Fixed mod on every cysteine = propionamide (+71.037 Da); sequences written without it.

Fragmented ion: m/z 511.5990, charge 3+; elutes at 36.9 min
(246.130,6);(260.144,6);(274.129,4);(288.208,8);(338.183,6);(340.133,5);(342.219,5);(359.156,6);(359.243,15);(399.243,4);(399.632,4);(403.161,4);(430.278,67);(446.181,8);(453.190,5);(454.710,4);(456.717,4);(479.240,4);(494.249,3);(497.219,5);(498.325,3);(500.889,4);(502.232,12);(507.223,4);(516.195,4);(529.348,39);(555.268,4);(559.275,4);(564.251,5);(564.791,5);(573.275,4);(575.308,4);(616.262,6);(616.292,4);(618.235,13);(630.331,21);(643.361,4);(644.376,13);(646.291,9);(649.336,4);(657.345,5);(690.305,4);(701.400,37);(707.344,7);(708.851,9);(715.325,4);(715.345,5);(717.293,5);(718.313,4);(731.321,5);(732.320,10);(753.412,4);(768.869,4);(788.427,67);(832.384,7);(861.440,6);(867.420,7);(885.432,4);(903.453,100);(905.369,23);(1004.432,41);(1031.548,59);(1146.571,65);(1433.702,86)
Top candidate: VCIDKDSGDVAALR - 0.99
Calculated monoisotopic mass: 1531.7664 Da | Mass error: +5.7 ppm | Protein match: Signal transducer and activator of transcription 3 (STAT3, P40763) | Position in protein: 366-379 | Taxon: Homo sapiens | Precursor neutral mass: 1531.775 Da
Assigned peaks: 246.130 is a2, 288.208 is y2, 342.219 is y3-17, 359.156 is internal-DKD, 359.243 is y3, 430.278 is y4, 502.232 is b4, 529.348 is y5, 564.791 is y11-18(2+), 630.331 is b5, 644.376 is y6, 701.400 is y7, 708.851 is y13-17(2+), 788.427 is y8, 832.384 is b7, 885.432 is y9-18, 903.453 is y9, 1004.432 is b9, 1031.548 is y10, 1146.571 is y11, 1433.702 is y13

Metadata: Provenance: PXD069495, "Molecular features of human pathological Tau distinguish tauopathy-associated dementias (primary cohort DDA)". Sample origin: Homo sapiens. Experimental condition: material: cerebral cortex; clinical group: chronic traumatic encephalopathy; extract: sarkosyl-insoluble fraction. Protein cleavage by trypsin. Recorded on timsTOF Pro.